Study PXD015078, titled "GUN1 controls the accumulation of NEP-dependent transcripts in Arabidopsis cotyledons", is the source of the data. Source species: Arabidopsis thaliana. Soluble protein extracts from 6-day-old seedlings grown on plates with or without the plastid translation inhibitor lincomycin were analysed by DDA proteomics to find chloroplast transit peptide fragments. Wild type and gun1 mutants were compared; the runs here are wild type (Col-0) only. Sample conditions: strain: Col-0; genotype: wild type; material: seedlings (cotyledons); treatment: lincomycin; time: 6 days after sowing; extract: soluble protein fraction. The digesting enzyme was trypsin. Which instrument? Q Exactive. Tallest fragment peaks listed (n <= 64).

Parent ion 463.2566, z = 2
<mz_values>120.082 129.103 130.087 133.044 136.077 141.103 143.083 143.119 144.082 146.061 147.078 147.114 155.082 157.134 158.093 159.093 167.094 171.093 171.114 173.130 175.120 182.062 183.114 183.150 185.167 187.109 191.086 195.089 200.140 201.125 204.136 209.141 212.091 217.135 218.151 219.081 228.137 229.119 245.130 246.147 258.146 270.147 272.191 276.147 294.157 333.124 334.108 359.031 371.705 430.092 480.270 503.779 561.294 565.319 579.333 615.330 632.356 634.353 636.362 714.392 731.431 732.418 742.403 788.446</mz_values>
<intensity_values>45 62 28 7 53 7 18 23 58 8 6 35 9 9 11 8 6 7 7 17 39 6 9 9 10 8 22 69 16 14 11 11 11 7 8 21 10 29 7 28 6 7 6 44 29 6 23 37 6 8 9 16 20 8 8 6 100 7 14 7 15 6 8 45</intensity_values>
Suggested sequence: HGVPFVGGR, 0.99
Modified residues: none
Formula: C42H64N14O10
Calculated mass: 924.4930 Da
Matched intensity: 35%
Bonds covered: 4 of 8
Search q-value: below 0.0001
Observed mass: 924.499 Da
Stretches of unproven order: P4-G8
Fragment assignments: 175.120 y1 | 632.356 y6 | 731.431 y7 | 788.446 y8 | 195.089 b2 | 294.157 b3 | 158.093 y1-NH3 | 615.330 y6-NH3 | 714.392 y7-NH3 | 276.147 b3-H2O | 167.094 a2 | 120.082 imm F